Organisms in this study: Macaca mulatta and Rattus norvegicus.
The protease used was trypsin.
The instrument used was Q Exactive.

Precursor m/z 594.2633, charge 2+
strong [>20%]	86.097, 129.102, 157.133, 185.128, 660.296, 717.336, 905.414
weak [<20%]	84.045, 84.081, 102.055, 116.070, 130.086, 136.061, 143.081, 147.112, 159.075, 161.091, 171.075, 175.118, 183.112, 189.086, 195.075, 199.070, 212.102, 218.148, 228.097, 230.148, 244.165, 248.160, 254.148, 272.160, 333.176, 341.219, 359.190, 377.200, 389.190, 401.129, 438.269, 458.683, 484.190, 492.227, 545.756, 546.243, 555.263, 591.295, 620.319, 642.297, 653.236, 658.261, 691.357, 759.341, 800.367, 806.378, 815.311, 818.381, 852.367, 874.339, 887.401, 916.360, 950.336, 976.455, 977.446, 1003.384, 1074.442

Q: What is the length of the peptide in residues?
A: A total of 11 residues.

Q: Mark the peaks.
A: y1 (147.112) | y2 (248.160) | y3 (377.200) | y4 (492.227) | y5 (591.295) | y7 (815.311) | y8 (916.360) | y8 2+ (458.683) | y9 (1003.384) | b2 (185.128) | b3 (272.160) | y1-H2O (129.102) | y1-NH3 (130.086) | y2-H2O (230.148) | y3-H2O (359.190) | y7-H3PO4 (717.336) | y8-H3PO4 (818.381) | y9-H3PO4 (905.414) | y10-H3PO4 (976.455) | b3-H2O (254.148) | a2 (157.133) | a3 (244.165) | int(AS) (159.075) | int(ST-CO) (161.091) | int(ST-H2O) (171.075) | int(ST) (189.086) | imm. E-H2O (84.045) | imm. K-NH3 (84.081) | imm. L/I (86.097) | imm. E (102.055)

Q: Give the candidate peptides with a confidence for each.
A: LASTGS(ph)VDETK
Est. probability: 99%